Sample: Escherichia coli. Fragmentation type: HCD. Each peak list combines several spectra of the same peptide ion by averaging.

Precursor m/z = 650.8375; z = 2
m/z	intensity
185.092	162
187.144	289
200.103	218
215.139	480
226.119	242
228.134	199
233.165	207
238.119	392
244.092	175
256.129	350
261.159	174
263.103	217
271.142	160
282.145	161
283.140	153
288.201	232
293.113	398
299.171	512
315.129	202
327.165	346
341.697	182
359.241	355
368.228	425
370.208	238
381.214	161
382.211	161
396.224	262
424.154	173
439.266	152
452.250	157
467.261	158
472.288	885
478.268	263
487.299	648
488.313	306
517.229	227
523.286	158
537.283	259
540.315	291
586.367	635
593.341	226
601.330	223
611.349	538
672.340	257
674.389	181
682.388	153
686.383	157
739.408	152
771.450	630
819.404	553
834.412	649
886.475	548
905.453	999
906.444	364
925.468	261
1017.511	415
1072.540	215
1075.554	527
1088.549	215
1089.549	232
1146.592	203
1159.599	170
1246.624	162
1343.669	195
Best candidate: GPAGLAC[+57.0215]ADVLTR, confident
PTMs: carbamidomethylation on C7
Molecular formula: C54H93N17O18S
Calculated monoisotopic mass: 1299.6605 Da
Intensity explained: 24%
Bond coverage: 7 of 12
Order not fixed by the main ion series: G1-P2, A8-D9, V10-R13
Fragment annotation:
185.092	162	n/a
187.144	289	n/a
200.103	218	n/a
215.139	480	n/a
226.119	242	b3
228.134	199	n/a
233.165	207	n/a
238.119	392	n/a
244.092	175	n/a
256.129	350	n/a
261.159	174	n/a
263.103	217	n/a
271.142	160	n/a
282.145	161	n/a
283.140	153	b4
288.201	232	n/a
293.113	398	n/a
299.171	512	n/a
315.129	202	n/a
327.165	346	n/a
341.697	182	n/a
359.241	355	n/a
368.228	425	a5
370.208	238	n/a
381.214	161	n/a
382.211	161	n/a
396.224	262	b5
424.154	173	n/a
439.266	152	a6
452.250	157	n/a
467.261	158	b6
472.288	885	n/a
478.268	263	n/a
487.299	648	n/a
488.313	306	y4
517.229	227	n/a
523.286	158	n/a
537.283	259	n/a
540.315	291	n/a
586.367	635	n/a
593.341	226	n/a
601.330	223	n/a
611.349	538	n/a
672.340	257	n/a
674.389	181	y6
682.388	153	n/a
686.383	157	n/a
739.408	152	n/a
771.450	630	n/a
819.404	553	n/a
834.412	649	y7
886.475	548	n/a
905.453	999	y8
906.444	364	y8 iso1
925.468	261	n/a
1017.511	415	n/a
1072.540	215	n/a
1075.554	527	y10
1088.549	215	n/a
1089.549	232	n/a
1146.592	203	y11
1159.599	170	n/a
1246.624	162	n/a
1343.669	195	n/a